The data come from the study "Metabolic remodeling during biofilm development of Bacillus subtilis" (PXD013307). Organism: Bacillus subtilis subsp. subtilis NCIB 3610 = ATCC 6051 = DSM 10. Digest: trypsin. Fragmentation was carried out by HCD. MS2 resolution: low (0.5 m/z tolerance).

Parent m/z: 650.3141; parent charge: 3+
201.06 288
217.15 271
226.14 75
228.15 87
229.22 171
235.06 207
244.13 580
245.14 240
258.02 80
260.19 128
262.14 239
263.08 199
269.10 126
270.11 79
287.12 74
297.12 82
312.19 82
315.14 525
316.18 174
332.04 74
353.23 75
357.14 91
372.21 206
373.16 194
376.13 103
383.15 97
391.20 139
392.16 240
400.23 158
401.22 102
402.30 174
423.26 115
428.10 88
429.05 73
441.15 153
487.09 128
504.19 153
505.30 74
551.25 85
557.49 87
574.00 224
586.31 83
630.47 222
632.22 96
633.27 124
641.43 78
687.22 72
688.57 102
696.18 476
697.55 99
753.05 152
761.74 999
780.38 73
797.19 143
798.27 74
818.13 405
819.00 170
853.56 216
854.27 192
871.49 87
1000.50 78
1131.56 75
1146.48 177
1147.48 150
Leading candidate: GGEAIMMLSFDRHLEDK
Est. probability: 0.99
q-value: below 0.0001
Protein match: D-3-phosphoglycerate dehydrogenase (serA, P35136)
Position in protein: 489-505
Taxon: Bacillus subtilis
Peak labels:
ion	m/z
b3-H2O	226.14
b3	244.13
y2	262.14
a4	287.12
b4-H2O	297.12
b4	315.14
y9^3	383.15
y3	391.20
a5	400.23
b8^2	402.30
b5	428.10
y4	504.19
y9^2	574.00
y10^2	630.47
y5	641.43
y11^2	696.18
y12^2	761.74
y13^2	818.13
y14^2	853.56
y9	1146.48
y9 13C	1147.48